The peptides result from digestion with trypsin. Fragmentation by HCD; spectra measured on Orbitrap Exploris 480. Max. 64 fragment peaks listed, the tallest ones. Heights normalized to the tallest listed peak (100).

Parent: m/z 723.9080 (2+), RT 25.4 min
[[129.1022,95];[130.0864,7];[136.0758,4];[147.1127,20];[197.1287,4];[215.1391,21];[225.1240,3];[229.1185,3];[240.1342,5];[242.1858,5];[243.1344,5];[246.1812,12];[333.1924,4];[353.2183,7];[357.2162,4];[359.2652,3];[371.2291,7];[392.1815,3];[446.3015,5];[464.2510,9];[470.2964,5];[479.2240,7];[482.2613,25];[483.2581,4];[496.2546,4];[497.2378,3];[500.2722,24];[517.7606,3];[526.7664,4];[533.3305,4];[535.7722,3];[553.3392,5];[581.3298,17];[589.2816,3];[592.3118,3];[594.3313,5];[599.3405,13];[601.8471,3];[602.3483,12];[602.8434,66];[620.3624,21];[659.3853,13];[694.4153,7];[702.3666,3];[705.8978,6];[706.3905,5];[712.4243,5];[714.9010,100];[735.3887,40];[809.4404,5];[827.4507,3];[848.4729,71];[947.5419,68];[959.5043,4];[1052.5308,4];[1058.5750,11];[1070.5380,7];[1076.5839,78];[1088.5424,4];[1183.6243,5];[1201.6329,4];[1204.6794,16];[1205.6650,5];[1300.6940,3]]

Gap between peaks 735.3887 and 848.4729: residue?
Observed 113.0842, residue mass 113.0841, matched to leucine or isoleucine (L/I).

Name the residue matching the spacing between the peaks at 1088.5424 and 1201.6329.
Spacing 113.0905 -> leucine or isoleucine (L/I), residue mass 113.0841.

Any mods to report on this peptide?
No, nothing to report.

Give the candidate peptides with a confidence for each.
ELKEVIDSSSLVK
Estimated confidence: 99%

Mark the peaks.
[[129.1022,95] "y1-18";[130.0864,7] "y1-17";[136.0758,4] "unassigned";[147.1127,20] "y1";[197.1287,4] "unassigned";[215.1391,21] "a2";[225.1240,3] "b2-18";[229.1185,3] "internal EV";[240.1342,5] "unassigned";[242.1858,5] "internal LK";[243.1344,5] "b2";[246.1812,12] "y2";[333.1924,4] "unassigned";[353.2183,7] "b3-18";[357.2162,4] "internal KEV";[359.2652,3] "y3";[371.2291,7] "b3";[392.1815,3] "unassigned";[446.3015,5] "y4";[464.2510,9] "unassigned";[470.2964,5] "internal LKEV";[479.2240,7] "unassigned";[482.2613,25] "b4-18";[483.2581,4] "unassigned";[496.2546,4] "unassigned";[497.2378,3] "unassigned";[500.2722,24] "b4";[517.7606,3] "unassigned";[526.7664,4] "unassigned";[533.3305,4] "y5";[535.7722,3] "b10-18^2+";[553.3392,5] "unassigned";[581.3298,17] "b5-18";[589.2816,3] "unassigned";[592.3118,3] "b11-18^2+";[594.3313,5] "y11-17^2+";[599.3405,13] "b5";[601.8471,3] "unassigned";[602.3483,12] "y6-18";[602.8434,66] "y11^2+";[620.3624,21] "y6";[659.3853,13] "y12^2+";[694.4153,7] "b6-18";[702.3666,3] "unassigned";[705.8978,6] "unassigned";[706.3905,5] "unassigned";[712.4243,5] "b6";[714.9010,100] "p-18^2+";[735.3887,40] "y7";[809.4404,5] "b7-18";[827.4507,3] "b7";[848.4729,71] "y8";[947.5419,68] "y9";[959.5043,4] "unassigned";[1052.5308,4] "unassigned";[1058.5750,11] "y10-18";[1070.5380,7] "b10-18";[1076.5839,78] "y10";[1088.5424,4] "b10";[1183.6243,5] "b11-18";[1201.6329,4] "b11";[1204.6794,16] "y11";[1205.6650,5] "unassigned";[1300.6940,3] "b12"]

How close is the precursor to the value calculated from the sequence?
The calculated m/z comes out at 723.9061, for an error of +2.6 ppm.

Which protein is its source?
Helicase HerA-like C-terminal domain-containing protein (Celly_2192, F0RF38, Cellulophaga lytica), residues 418 to 430.

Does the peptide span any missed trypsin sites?
Yes, 1; the enzyme did not cut after K3.

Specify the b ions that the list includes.
b2, b3, b4, b5, b6, b7, b10, b11 and b12.